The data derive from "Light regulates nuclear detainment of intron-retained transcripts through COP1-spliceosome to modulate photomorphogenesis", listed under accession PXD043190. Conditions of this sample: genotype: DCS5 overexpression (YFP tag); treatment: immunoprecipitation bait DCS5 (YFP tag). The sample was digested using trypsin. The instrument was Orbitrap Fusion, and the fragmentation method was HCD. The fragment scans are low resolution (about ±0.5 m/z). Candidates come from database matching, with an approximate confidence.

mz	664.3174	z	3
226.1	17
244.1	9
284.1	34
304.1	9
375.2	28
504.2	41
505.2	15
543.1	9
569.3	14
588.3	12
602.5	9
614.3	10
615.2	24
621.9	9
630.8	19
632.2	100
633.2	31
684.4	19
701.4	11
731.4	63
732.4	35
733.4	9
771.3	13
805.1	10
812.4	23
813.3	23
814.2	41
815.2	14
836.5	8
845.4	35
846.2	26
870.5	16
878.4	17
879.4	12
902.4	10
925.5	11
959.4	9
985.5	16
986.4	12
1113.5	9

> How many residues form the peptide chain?
17 residues long.

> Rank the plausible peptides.
1. STLPKDEVDQM[+15.9949]VQEAER (99%)

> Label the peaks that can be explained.
b3-H2O+ 284.1 | y2+ 304.1 | y3+ 375.2 | y4+ 504.2 | y4+ M+1 505.2 | y5-H2O+ or a6+ 614.3 | y5-NH3+ 615.2 | b11-H2O++ 621.9 | b11++ 630.8 | y5+ 632.2 | y5+ M+1 633.2 | y6+ 731.4 | y6+ M+1 732.4 | b7+ 771.3 | y14-H2O++ 836.5 | y14++ 845.4 | b8+ 870.5 | y7+ 878.4 | y7+ M+1 879.4 | y15++ 902.4 | b9+ 985.5 | b9+ M+1 986.4 | b10+ 1113.5

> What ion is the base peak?
m/z 632.2, ion y5+, the last 5 residues (QEAER), charge 1+.

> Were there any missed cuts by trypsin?
1, on the C-terminal side of K5.

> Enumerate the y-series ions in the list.
y2, y3, y4, y5, y6, y7, y14 and y15.